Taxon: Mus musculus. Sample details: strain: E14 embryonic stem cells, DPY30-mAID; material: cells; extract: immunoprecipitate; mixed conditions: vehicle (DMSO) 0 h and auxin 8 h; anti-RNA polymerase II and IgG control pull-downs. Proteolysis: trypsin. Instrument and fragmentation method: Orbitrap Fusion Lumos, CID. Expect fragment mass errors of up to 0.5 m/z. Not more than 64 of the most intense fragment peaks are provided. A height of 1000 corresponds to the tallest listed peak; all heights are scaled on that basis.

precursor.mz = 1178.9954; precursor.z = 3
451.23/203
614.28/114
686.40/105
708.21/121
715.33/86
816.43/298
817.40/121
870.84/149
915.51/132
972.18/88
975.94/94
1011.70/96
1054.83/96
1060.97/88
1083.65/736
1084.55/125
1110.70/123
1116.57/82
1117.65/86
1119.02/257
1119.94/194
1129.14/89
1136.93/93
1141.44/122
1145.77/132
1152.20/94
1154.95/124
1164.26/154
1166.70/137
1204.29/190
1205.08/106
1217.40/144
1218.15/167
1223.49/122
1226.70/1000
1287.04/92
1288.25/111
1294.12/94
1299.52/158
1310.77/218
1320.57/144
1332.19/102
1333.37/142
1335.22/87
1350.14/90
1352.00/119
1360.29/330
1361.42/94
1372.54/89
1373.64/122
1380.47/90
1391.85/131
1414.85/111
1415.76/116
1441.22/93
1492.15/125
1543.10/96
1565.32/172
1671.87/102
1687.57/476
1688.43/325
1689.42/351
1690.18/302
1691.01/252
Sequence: (tmtpro)-TFTVTEK(tmtpro)PEVID(-h2o)ASELTPAVTTYK(tmtpro) 0.60; alternatively (tmtpro)-TFTVTEK(tmtpro)PE(-h2o)VIDASELTPAVTTYK(tmtpro) 0.10; alternatively (tmtpro)-TFTVTEK(tmtpro)PEVIDAS(-h2o)ELTPAVTTYK(tmtpro) 0.05; alternatively (tmtpro)-TFTVTEK(tmtpro)PEVIDASELT(-h2o)PAVTTYK(tmtpro) 0.05
Too few site-determining ions to place the modification firmly.
Ions assigned (top candidate): 451.23 -> y1 | 614.28 -> y2 | 715.33 -> y3 | 816.43 -> y4 | 817.40 -> y4 isotope | 915.51 -> y5 | 975.94 -> b12++ | 1011.70 -> b13++ | 1060.97 -> y17++ | 1083.65 -> y7 | 1084.55 -> y7 isotope | 1110.70 -> b15-H2O++ | 1166.70 -> y8-H2O | 1226.70 -> b17++ | 1310.77 -> b19++ | 1360.29 -> b20++ | 1391.85 -> y20++ | 1415.76 -> b7 | 1441.22 -> y21++ | 1492.15 -> y22++ | 1543.10 -> b23++ | 1565.32 -> y23++